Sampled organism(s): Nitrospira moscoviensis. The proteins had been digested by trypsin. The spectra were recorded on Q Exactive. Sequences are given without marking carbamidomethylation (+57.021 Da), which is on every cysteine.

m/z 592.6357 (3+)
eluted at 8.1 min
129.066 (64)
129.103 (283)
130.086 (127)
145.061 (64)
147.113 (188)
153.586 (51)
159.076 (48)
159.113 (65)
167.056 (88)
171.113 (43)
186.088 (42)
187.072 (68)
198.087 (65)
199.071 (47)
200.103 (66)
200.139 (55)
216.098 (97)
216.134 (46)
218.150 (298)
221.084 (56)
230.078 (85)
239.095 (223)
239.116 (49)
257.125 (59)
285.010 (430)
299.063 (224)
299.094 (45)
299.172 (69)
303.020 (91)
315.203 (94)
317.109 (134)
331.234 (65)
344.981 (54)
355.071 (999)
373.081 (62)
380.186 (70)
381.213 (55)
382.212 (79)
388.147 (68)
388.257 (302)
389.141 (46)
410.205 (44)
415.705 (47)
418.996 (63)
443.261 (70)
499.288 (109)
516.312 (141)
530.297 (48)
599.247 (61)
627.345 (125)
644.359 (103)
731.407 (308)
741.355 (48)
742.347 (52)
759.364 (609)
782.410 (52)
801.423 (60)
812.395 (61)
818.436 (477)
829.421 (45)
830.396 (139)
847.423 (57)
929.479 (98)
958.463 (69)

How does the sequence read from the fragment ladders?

The precursor is at m/z 592.6357, its charge is 3+, and its neutral mass is 1774.885 Da.

y ions, from the C-terminus, starting at water plus a proton (19.018):
y1 147.113: +128.095 = K
y2 218.150: +71.037 = A
y3 331.234: +113.084 = L/I
y4 388.257: +57.023 = G
y5 516.312: +128.055 = Q
y7 731.407: +215.095 = perhaps N + T, or Q + S (order unknown)
y8 818.436: +87.029 = S
Gap between the last y ion and the whole peptide (MH+): 957.46 = a gap that this step does not resolve

The b-ion series, read from the N-terminus, with a start of 1.007 (one proton):
b2 216.134: +215.127 = perhaps K + S (order unknown)
b3 315.203: +99.069 = V
b4 443.261: +128.058 = Q
b5 530.297: +87.036 = S
b(n) 759.364: +229.067 = perhaps D + N (order unknown)
b(n) 830.396: +71.032 = A
b(n) 958.463: +128.067 = Q

Putting the steps together: <gap 215.127>VQS<gap 229.067>AQS<gap 215.095>QGLAK. This is not a full sequence. Mass does not tell L from I, so L stands for either.

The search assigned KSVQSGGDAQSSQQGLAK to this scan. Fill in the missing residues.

215.127: KS, 215.127 by calculation
229.067: GGD, 229.070 by calculation
215.095: SQ, 215.091 by calculation
Total: 1774.881 Da calculated, 1774.885 Da from the precursor.

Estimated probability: 99%
Fragment assignments:
b8 759.36
y8 818.44
y7 731.41
y4 388.26
y2 218.15
y1-H2O 129.10
y1 147.11
y5 516.31
b9 830.40
int. SGGD 317.11
y1-NH3 130.09
y6-NH3 627.35
y5-NH3 499.29
y9-NH3 929.48
int. QS 216.10
b3 315.20
int. GGD 230.08
b8++ 380.19
b4 443.26
b10 958.46
int. QGL 299.17
int. DA 187.07
int. AQ 200.10
int. QS-H2O 198.09
y3 331.23
int. SG 145.06
b9-H2O 812.40
int. QQ 257.13
y2-H2O 200.14
b8-NH3 742.35
int. DA-CO 159.08
b5 530.30
b8-H2O 741.36
b9++ 415.71
b2 216.13
int. GL 171.11
int. QG 186.09